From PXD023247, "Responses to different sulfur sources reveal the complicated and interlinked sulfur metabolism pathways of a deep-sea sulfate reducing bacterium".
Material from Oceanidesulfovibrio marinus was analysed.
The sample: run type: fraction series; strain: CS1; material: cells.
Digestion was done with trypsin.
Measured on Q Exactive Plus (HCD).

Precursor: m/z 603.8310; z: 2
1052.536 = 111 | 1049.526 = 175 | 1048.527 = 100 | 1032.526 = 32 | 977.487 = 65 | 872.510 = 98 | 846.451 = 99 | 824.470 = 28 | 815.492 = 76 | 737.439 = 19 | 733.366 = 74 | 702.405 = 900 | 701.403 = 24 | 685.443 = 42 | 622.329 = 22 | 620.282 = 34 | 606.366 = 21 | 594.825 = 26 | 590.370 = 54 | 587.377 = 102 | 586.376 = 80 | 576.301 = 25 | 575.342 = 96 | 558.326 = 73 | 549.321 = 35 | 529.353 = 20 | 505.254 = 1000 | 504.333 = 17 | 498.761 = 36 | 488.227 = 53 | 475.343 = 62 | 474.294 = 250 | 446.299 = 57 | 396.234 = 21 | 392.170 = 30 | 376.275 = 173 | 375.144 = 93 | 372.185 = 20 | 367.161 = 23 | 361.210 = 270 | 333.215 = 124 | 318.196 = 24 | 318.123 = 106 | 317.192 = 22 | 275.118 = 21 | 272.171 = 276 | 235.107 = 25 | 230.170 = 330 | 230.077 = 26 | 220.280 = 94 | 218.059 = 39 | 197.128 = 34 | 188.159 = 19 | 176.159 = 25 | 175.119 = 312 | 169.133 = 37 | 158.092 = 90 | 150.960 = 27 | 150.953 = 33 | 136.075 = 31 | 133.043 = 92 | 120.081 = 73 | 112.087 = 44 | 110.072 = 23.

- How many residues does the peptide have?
  Residue count: 8.

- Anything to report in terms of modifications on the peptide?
  Reportable modification: yes; a TMT 6/10/11-plex tag on the N-terminus and carbamidomethylation on C7.

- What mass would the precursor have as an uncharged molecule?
  (m/z − 1.00728) × 2 = 1205.647 Da.

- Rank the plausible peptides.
  (+229.16)-MLLDLGC(+57.02)R (99%)

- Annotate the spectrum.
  {"immonium R-NH3": 112.087, "immonium C(cam)": 133.043, "y_1-NH3": 158.092, "y_1": 175.119, "internal-GC(+57.02)": 218.059, "tag ion": 230.170, "y_2-NH3": 318.123, "a_1": 333.215, "b_1": 361.210, "y_3-NH3": 375.144, "y_3": 392.170, "a_2": 446.299, "b_2": 474.294, "y_4-NH3": 488.227, "y_4": 505.254, "b_3": 587.377, "precursor-H2O 2+": 594.825, "y_5": 620.282, "b_4": 702.405, "y_6": 733.366, "b_5": 815.492, "y_7": 846.451, "b_6": 872.510}

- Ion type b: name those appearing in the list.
  b1, b2, b3, b4, b5 and b6.